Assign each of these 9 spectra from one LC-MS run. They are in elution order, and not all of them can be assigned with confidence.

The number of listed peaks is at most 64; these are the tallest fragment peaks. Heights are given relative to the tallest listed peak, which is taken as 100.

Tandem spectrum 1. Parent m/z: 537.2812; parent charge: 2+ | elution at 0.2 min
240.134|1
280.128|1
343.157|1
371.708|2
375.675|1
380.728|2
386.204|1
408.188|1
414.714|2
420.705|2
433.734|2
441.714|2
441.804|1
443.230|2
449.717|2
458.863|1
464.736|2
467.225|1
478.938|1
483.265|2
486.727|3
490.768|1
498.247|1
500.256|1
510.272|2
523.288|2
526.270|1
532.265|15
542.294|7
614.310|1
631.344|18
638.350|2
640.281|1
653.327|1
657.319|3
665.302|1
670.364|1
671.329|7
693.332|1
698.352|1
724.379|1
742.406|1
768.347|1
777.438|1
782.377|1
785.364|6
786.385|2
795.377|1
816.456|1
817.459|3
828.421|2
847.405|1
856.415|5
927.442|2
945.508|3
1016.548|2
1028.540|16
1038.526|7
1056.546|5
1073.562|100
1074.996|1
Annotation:
386.204 → y4-NH3
443.230 → b4
464.736 → y8-NH3 2+
500.256 → y9-NH3 2+
532.265 → y5
542.294 → b5
614.310 → y6-NH3
631.344 → y6
653.327 → b6-H2O
671.329 → b6
768.347 → b7-NH3
785.364 → b7
816.456 → y7
828.421 → a8
856.415 → b8
927.442 → b9
945.508 → y8
1016.548 → y9
1073.562 → precursor
Hits:
1. GAEK[Carbamidomethyl]VENAAK [medium]

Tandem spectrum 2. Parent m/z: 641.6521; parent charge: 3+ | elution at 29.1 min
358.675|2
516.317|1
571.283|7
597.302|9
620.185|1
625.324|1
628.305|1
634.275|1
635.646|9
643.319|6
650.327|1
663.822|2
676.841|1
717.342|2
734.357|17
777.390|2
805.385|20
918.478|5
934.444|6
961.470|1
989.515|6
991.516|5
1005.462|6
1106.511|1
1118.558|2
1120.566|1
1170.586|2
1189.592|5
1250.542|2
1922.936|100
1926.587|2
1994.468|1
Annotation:
358.675 → b6-H2O 2+
571.283 → b5
597.302 → y5
635.646 → precursor-H2O 3+
663.822 → b12 2+
676.841 → y12 2+
717.342 → y6-NH3
734.357 → b6
777.390 → a7
805.385 → b7
918.478 → b8
934.444 → y8
989.515 → b9
1005.462 → y9
1118.558 → b10
1189.592 → b11
1922.936 → precursor
Hits:
1. RADIDYALAEAHTTYGR [high]
PTMs: none
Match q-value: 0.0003
Order not shown by the fragments: R1-D5, T13-R17

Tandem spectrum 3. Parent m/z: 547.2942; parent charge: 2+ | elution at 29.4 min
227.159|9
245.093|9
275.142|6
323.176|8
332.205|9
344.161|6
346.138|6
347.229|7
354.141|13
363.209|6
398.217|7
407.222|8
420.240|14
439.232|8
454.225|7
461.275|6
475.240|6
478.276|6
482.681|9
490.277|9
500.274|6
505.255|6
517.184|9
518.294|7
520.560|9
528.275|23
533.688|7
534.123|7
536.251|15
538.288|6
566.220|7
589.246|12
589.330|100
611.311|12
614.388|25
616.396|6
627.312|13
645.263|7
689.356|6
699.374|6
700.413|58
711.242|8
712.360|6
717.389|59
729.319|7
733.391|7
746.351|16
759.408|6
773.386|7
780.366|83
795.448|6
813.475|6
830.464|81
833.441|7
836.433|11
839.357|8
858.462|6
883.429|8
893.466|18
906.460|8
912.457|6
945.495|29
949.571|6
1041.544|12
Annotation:
245.093 → b2-H2O
347.229 → y3
407.222 → y8-NH3 2+
461.275 → y4
500.274 → y5-H2O
518.294 → y5
589.330 → y6
699.374 → y7-H2O
717.389 → y7
729.319 → b7-NH3
746.351 → b7
830.464 → y8
945.495 → y9
Hits:
1. FDIQAGNLSK isolated at M+1 [high]
PTMs: none
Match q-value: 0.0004
Order not shown by the fragments: L8-K10

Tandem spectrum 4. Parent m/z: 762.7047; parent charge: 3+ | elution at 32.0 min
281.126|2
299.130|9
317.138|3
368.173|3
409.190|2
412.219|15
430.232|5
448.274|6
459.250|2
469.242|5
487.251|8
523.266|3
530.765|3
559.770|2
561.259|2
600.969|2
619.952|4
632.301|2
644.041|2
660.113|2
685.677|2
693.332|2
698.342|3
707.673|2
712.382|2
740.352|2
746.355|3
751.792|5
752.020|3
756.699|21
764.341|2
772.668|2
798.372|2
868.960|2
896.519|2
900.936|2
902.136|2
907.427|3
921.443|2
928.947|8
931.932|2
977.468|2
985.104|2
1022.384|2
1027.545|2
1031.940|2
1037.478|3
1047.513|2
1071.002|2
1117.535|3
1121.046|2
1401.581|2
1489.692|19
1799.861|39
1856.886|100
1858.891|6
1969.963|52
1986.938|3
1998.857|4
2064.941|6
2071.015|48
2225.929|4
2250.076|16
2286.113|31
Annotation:
299.130 → b3-H2O
412.219 → b4-H2O
430.232 → b4
448.274 → y4
469.242 → b5-H2O
487.251 → b5
530.765 → y9 2+
693.332 → y13-NH3 2+
698.342 → b7
756.699 → precursor-H2O 3+
928.947 → y18 2+
1117.535 → y10
1489.692 → y14
1799.861 → y17
1856.886 → y18
1969.963 → y19
2071.015 → y20
2286.113 → precursor
Hits:
1. NTTIGPNVSIGN[Deamidated]GC[Carbamidomethyl]HVTDSTIK [medium]

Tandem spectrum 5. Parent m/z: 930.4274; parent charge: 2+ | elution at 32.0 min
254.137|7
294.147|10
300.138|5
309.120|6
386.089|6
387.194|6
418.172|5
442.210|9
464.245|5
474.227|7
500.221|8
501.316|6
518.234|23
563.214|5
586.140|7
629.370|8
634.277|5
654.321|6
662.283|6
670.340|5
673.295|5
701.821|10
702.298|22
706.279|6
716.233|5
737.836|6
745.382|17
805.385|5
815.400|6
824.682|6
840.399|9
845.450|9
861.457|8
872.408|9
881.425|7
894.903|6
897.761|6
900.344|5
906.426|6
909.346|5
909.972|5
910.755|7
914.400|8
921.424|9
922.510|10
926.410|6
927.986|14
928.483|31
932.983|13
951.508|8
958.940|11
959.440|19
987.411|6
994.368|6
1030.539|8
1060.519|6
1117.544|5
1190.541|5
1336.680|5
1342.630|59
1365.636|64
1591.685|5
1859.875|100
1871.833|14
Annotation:
387.194 → b4
474.227 → y4
500.221 → b5-H2O
518.234 → b5
745.382 → y7
894.903 → y18 2+
921.424 → precursor-H2O 2+
987.411 → b10
1342.630 → y14
Hits:
1. ASIDMPGQ[Deamidated]GEGASLASPDR [medium]

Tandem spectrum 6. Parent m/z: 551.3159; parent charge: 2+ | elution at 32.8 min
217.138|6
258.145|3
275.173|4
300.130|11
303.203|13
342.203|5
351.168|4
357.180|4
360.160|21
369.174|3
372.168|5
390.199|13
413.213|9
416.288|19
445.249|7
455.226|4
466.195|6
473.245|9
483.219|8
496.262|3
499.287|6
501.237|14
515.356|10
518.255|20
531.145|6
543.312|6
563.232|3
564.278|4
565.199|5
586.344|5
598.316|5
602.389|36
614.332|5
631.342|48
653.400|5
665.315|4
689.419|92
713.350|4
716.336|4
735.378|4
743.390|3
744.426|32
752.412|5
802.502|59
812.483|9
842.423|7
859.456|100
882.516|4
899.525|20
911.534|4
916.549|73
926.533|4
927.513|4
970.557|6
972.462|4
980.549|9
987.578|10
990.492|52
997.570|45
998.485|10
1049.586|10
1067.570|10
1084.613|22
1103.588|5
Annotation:
300.130 → b3
303.203 → y3
413.213 → b4
416.288 → y4
483.219 → b5-NH3
515.356 → y5
602.389 → y6
689.419 → y7
802.502 → y8
899.525 → y9-NH3
916.549 → y9
970.557 → y10-NH3
987.578 → y10
Hits:
1. NANLSSVIGVK [high]
PTMs: none
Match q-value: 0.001
Order not shown by the fragments: G9-K11

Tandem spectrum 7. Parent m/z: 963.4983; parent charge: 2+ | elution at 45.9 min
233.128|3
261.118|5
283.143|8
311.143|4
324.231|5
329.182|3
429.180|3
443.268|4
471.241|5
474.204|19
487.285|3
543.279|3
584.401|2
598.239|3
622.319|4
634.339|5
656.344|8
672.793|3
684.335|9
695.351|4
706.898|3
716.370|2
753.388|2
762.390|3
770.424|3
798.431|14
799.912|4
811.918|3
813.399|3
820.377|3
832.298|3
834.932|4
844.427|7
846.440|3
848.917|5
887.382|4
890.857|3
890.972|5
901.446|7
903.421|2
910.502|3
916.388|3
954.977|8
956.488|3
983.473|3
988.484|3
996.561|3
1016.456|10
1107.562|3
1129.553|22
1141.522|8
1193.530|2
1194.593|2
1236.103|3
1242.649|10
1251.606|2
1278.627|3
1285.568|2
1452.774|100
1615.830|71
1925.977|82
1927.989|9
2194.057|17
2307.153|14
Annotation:
283.143 → a2
311.143 → b2
474.204 → b3
656.344 → a5
684.335 → b5
716.370 → y6
799.912 → y14-NH3 2+
844.427 → y7
901.446 → y8
910.502 → b7
954.977 → precursor-NH3 2+
1016.456 → y9
1129.553 → y10
1242.649 → y11
1452.774 → y13
1615.830 → y14
1925.977 → precursor
Hits:
1. FYYPIIIDGQNANIER [high]
PTMs: none
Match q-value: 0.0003
Order not shown by the fragments: F1-Y2, P4-I5, N11-R16

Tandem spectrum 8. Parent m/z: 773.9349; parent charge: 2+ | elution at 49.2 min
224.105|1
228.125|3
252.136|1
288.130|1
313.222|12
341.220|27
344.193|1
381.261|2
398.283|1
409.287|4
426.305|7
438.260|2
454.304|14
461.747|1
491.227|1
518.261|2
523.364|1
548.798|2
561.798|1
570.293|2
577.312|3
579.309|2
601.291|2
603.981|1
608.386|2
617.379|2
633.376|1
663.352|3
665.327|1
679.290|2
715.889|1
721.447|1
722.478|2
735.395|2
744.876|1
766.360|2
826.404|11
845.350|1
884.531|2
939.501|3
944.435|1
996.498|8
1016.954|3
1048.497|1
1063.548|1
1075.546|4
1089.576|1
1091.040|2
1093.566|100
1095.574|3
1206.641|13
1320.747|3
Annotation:
313.222 → a4
341.220 → b4
454.304 → b5
518.261 → int PGIYS
608.386 → b7
663.352 → y6
721.447 → b8
826.404 → y7
884.531 → b9
939.501 → y8
996.498 → y9
1075.546 → y10-H2O
1093.566 → y10
1206.641 → y11
Hits:
1. GGLIIPGIYSLSNSR [fairly high]
PTMs: none
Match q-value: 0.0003
Order not shown by the fragments: G1-I4, S10-R15

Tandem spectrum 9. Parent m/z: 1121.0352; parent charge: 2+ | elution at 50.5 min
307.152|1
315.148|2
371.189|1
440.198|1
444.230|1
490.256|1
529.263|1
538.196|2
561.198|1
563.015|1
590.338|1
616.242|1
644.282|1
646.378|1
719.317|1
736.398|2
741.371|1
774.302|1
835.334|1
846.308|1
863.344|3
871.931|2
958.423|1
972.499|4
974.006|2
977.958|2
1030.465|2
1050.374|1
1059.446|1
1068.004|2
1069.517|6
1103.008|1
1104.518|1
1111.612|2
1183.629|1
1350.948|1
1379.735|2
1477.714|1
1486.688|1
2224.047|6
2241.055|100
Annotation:
490.256 → y4
736.398 → y6
871.931 → y15 2+
1069.517 → y9
Hits:
1. YYGN[Deamidated]SYNPVIGEFFVQNTK [low]
2. YYGNSYNPVIGEFFVQNTK isolated at M+1 [very low]
The 1 Da shift has two readings: isotope or deamidation.

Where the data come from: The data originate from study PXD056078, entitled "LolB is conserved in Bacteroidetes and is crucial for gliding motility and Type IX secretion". In terms of species, the sample is from Flavobacterium johnsoniae. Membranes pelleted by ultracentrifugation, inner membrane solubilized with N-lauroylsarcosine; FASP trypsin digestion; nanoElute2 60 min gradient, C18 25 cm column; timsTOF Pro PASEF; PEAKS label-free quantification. The proteins were cleaved with trypsin. Analysis was carried out on timsTOF Pro.